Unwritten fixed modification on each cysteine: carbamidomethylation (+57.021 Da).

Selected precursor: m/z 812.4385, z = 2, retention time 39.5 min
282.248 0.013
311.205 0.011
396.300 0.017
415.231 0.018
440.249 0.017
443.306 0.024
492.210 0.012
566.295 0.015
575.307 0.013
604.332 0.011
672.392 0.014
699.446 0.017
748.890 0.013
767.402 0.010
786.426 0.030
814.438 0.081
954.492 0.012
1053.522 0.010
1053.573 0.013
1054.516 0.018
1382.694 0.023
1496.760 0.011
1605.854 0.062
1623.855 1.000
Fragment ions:
ion	m/z
y6	767.402
y9	1053.522
y12	1382.694
b6	672.392
b7	786.426
b3-18	311.205
b10-17^2+	566.295
precursor	1623.855
Likeliest peptide: KISIETNAQYISEK
ID confidence: fairly high
Other possibilities: none in contention
Elemental formula: C71H118N18O25 | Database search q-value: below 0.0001 | Measured neutral mass: 1622.862 Da | Order not shown by the fragments: K1-I2, S3-E5, Q9-K14

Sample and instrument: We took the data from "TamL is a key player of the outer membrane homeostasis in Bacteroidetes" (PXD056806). The sample material stems from Flavobacterium johnsoniae. The sample: medium: CYE medium. The digestion used trypsin. Instrument: timsTOF Pro.